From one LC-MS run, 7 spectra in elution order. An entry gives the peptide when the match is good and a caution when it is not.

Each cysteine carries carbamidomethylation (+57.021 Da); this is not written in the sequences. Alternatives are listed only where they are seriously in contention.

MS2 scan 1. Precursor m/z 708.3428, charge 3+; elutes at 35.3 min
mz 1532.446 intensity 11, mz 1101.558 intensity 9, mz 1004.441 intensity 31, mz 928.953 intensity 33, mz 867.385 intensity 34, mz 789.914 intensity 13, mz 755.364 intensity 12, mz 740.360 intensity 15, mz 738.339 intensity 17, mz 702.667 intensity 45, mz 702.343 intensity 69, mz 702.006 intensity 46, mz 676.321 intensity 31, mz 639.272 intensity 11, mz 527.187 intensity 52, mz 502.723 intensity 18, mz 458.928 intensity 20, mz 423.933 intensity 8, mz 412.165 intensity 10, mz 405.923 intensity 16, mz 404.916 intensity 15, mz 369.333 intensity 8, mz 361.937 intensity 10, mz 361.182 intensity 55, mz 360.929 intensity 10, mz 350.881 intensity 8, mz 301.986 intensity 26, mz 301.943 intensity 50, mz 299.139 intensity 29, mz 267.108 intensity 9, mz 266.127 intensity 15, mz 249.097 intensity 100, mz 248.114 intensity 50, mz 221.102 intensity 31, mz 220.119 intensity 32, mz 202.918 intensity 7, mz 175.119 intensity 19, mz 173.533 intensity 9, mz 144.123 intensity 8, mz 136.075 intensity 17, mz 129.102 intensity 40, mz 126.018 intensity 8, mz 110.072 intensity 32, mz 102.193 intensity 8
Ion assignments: 175.12 y1; 361.18 y3; 639.27 y5; 738.34 y6; 867.39 y7; 1004.44 y8; 502.72 y8 2+; 676.32 y11 2+; 740.36 y12 2+; 789.91 y13 2+; 928.95 y15 2+; 266.13 b2; 248.11 b2-H2O; 249.10 b2-NH3; 412.17 b3-NH3; 527.19 b4-NH3; 1101.56 b9-NH3; 702.01 prec-H2O 3+; 267.11 internal HE; 110.07 immonium H; 136.08 immonium Y; 702.34 prec-H2O 3+ iso1
Sequence: QHYDVKPIHHEVYDGER via the M+1 peak, high

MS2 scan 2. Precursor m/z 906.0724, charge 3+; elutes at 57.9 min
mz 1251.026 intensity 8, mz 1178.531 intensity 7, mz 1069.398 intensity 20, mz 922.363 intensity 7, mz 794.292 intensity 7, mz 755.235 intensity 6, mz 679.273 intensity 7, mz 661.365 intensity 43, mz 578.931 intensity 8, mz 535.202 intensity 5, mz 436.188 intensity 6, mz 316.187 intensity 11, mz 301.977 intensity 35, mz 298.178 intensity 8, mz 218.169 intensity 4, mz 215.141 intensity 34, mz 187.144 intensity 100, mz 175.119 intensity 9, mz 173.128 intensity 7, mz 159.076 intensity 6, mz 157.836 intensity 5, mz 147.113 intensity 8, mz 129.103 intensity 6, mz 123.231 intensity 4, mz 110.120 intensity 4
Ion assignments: 147.11 y1; 436.19 y3; 679.27 y5; 794.29 y6; 922.36 y7; 1069.40 y8; 535.20 y8 2+; 1251.03 y21 2+; 215.14 b2; 316.19 b3; 129.10 y1-H2O; 298.18 b3-H2O; 187.14 a2
Sequence: TITVDESEKLNSESIM(+15.99)QDENCEK via the M+1 peak, fairly high

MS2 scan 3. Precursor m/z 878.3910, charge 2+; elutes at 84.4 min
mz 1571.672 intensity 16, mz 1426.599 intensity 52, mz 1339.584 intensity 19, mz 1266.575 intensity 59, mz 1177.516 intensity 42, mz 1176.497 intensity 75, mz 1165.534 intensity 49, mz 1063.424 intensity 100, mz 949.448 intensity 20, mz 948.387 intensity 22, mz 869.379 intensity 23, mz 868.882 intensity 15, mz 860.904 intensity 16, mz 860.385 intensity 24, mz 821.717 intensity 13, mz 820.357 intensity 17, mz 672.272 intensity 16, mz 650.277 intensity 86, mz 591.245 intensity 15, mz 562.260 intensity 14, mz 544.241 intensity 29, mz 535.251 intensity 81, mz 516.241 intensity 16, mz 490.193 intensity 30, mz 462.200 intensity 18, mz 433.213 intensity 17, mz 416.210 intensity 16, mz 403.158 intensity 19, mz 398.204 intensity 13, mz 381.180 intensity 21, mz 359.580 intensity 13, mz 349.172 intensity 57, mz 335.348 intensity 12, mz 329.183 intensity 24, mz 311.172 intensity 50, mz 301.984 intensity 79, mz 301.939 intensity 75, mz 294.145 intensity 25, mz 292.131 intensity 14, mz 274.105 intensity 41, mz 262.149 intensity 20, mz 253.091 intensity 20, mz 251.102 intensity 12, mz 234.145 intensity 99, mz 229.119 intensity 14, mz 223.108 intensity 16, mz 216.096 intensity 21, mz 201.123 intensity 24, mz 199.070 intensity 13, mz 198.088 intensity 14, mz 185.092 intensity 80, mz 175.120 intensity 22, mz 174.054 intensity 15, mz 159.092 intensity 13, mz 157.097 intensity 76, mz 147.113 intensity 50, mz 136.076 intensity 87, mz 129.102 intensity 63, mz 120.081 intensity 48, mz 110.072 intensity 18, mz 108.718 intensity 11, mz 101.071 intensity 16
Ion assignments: 147.11 y1; 234.15 y2; 349.17 y3; 535.25 y4; 650.28 y5; 1165.53 y10; 1266.58 y11; 1571.67 y13; 185.09 b2; 490.19 b4; 591.25 b5; 129.10 y1-H2O; 157.10 a2; 462.20 a4; 869.38 prec-H2O 2+; 403.16 internal PSW(+31.99); 159.09 immonium W
Sequence: SPSW(+31.99)TTDSLVDWDSK, fairly high

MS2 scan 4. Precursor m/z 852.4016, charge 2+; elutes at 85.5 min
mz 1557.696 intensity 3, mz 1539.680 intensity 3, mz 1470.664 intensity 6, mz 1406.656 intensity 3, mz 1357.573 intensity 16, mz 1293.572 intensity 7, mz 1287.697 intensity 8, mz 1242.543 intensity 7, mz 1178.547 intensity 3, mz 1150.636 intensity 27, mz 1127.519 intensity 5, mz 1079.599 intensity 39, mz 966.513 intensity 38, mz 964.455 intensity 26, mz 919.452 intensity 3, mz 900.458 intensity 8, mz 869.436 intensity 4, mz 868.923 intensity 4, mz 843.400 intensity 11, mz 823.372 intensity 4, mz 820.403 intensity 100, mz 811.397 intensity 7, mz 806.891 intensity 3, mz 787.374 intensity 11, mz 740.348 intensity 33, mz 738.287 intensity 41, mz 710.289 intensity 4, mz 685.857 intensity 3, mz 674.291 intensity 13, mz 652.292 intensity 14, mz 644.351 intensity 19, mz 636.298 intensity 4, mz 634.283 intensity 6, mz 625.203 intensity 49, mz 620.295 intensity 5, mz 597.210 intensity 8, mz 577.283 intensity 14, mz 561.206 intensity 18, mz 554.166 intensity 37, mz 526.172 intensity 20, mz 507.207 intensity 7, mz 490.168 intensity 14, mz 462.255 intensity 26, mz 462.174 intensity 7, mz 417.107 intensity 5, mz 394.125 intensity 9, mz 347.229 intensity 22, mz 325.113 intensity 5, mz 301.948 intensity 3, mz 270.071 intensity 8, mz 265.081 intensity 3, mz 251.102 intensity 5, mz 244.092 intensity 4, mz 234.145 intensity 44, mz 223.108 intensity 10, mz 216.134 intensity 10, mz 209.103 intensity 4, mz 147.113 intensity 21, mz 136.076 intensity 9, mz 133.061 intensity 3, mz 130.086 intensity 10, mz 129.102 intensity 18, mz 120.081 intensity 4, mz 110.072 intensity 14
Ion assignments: 147.11 y1; 234.15 y2; 347.23 y3; 462.26 y4; 577.28 y5; 740.35 y6; 966.51 y8; 1079.60 y9; 1150.64 y10; 1287.70 y11; 644.35 y11 2+; 270.07 b3; 417.11 b4; 554.17 b5; 625.20 b6; 738.29 b7; 964.46 b9; 1127.52 b10; 1242.54 b11; 1357.57 b12; 1470.66 b13; 1557.70 b14; 129.10 y1-H2O; 130.09 y1-NH3; 216.13 y2-H2O; 490.17 b5-CH4SO; 561.21 b6-CH4SO; 674.29 b7-CH4SO; 787.37 b8-CH4SO; 900.46 b9-CH4SO; 1178.55 b11-CH4SO; 1293.57 b12-CH4SO; 1406.66 b13-CH4SO; 1539.68 b14-H2O; 526.17 a5; 597.21 a6; 710.29 a7; 820.40 prec-CH4SO 2+; 843.40 prec-H2O 2+; 209.10 internal HA; 394.13 internal YDD; 507.21 internal IYDD; 110.07 immonium H; 136.08 immonium Y
Sequence: DN(-17.03)GM(+15.99)HALIIYDDLSK, medium

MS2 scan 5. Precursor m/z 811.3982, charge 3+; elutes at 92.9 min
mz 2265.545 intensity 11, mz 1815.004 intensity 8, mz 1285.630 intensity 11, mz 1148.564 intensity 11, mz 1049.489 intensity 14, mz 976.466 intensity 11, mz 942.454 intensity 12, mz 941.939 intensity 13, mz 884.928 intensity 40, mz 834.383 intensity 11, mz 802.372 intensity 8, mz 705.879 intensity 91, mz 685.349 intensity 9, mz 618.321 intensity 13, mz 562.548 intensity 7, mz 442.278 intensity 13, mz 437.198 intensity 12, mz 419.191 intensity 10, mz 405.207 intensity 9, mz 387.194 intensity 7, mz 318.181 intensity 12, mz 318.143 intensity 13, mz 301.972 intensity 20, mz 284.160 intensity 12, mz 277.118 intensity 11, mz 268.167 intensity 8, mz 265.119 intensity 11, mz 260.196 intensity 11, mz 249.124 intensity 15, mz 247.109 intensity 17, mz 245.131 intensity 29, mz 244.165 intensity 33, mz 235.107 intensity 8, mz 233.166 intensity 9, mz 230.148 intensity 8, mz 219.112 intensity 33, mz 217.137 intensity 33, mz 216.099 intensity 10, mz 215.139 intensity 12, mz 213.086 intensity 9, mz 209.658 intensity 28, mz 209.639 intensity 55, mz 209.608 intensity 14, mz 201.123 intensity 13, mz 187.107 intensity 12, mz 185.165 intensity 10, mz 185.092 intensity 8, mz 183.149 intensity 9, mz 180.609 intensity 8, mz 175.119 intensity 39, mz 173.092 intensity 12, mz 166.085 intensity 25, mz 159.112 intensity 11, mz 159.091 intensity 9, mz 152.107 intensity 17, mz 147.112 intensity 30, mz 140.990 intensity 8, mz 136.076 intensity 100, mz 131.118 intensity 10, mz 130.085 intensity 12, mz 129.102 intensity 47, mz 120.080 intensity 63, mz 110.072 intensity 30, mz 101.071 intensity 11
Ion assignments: 147.11 y1; 318.18 y3; 405.21 y4; 1049.49 y9; 1148.56 y10; 1285.63 y11; 884.93 y16 2+; 941.94 y17 2+; 173.09 b2; 437.20 b4; 129.10 y1-H2O; 130.09 y1-NH3; 187.11 y2-NH3; 387.19 y4-H2O; 318.14 b3-H2O; 419.19 b4-H2O; 110.07 immonium H; 136.08 immonium Y; 159.09 immonium W
Sequence: ATYTLNPDGTIHVLN(+0.98)ETWSNGK, fairly high

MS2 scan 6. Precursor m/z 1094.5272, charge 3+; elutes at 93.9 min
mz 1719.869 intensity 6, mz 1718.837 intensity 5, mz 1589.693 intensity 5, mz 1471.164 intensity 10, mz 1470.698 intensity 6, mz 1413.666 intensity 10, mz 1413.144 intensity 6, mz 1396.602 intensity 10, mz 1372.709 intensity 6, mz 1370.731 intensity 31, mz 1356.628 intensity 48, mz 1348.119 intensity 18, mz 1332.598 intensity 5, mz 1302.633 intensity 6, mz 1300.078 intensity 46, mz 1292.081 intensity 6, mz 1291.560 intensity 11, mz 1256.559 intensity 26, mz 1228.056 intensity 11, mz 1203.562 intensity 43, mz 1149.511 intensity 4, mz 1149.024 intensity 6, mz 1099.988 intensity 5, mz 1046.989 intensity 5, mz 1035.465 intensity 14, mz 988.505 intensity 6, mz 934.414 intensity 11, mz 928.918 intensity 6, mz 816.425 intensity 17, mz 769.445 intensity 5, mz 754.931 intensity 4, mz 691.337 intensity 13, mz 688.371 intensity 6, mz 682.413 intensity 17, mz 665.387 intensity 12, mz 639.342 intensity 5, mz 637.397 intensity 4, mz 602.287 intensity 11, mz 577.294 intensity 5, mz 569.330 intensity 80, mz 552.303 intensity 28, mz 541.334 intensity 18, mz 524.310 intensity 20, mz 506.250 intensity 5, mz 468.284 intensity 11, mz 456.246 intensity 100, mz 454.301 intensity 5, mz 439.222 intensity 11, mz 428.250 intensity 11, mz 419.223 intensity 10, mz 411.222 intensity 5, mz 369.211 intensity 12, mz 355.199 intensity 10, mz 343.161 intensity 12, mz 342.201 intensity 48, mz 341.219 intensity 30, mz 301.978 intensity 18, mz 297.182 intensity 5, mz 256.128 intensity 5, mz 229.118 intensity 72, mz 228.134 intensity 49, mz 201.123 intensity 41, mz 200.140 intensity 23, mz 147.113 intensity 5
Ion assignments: 147.11 y1; 419.22 y4; 506.25 y5; 577.29 y6; 691.34 y7; 934.41 y9; 1035.47 y10; 1203.56 y12; 602.29 y12 2+; 1332.60 y13; 1589.69 y15; 1149.02 y21 2+; 1228.06 y23 2+; 1256.56 y24 2+; 1300.08 y25 2+; 1356.63 y26 2+; 1413.14 y27 2+; 229.12 b2; 342.20 b3; 456.25 b4; 569.33 b5; 682.41 b6; 769.45 b7; 1291.56 y25-NH3 2+; 1348.12 y26-NH3 2+; 439.22 b4-NH3; 552.30 b5-NH3; 665.39 b6-NH3; 201.12 a2; 428.25 a4; 541.33 a5; 200.14 internal LN-CO; 228.13 internal LN; 341.22 internal LLN; 343.16 internal VEN; 454.30 internal LLNI
Sequence: DLLNILSGGTVENVHEQEEPATNENASNASK via the M+1 peak, high

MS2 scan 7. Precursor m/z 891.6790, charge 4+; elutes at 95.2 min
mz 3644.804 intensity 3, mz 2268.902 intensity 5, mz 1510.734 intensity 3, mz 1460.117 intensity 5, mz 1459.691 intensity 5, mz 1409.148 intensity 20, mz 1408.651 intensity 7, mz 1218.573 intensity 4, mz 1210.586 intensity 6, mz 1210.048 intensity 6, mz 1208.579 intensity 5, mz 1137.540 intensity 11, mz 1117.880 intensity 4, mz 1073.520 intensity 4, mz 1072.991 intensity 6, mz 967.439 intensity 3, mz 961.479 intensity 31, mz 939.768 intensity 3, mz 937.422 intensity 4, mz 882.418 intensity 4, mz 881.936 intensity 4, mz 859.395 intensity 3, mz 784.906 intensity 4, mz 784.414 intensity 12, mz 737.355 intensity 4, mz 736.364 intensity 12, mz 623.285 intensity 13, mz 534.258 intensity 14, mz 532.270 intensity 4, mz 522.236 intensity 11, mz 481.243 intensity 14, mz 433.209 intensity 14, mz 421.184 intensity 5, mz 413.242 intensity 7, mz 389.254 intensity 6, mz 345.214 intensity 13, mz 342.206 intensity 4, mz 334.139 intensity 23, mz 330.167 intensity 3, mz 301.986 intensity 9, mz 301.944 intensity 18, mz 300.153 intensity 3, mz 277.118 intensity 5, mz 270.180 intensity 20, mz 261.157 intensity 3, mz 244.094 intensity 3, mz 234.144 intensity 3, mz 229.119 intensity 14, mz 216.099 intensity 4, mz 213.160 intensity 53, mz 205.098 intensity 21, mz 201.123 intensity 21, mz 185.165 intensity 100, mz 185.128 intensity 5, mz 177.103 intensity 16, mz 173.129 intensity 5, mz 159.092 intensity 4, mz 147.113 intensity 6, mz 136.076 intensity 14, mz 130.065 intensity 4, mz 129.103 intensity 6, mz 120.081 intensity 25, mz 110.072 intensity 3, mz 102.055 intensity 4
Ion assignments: 147.11 y1; 261.16 y2; 421.18 y3; 522.24 y4; 623.29 y5; 736.36 y6; 961.48 y8; 481.24 y8 2+; 1210.05 y19 2+; 1409.15 y23 2+; 939.77 y23 3+; 213.16 b2; 270.18 b3; 129.10 y1-H2O; 185.17 a2; 173.13 internal VT-CO; 177.10 internal GF-CO; 201.12 internal VT; 205.10 internal GF; 216.10 internal EN-CO; 229.12 internal EV; 244.09 internal EN; 277.12 internal FE; 330.17 internal EVT; 334.14 internal GFE; 433.21 internal VGFE; 102.06 immonium E; 110.07 immonium H; 120.08 immonium F; 136.08 immonium Y; 159.09 immonium W
Sequence: IVGFEVTPN(+0.98)SVLHEYKEWDENNPQLTTCNK via the M+1 peak, low; or IVGFEVTPNSVLHEYKEWDENNPQLTTCNK via the M+2 peak, very low; or IVGFEVTPNSVLHEYKEWDENN(+0.98)PQLTTCNK via the M+1 peak, very low
A deamidated peptide is hard to tell from a heavier isotope of the unmodified one.

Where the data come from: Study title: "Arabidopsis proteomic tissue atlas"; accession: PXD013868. Species: Arabidopsis thaliana. Atlas of the proteome and phosphoproteome of 30 tissues of Arabidopsis thaliana Col-0, with protein complex profiling by size-exclusion chromatography in leaf, flower and root, and a seed protein chase experiment with cycloheximide or MG132 over 8 to 24 h. Each sample was deeply fractionated offline, so runs are fractions of samples. Sample conditions: strain: Columbia-0; genotype: wild type. The proteins were cleaved with trypsin. Fragment spectra were generated by HCD and measured on Q Exactive HF.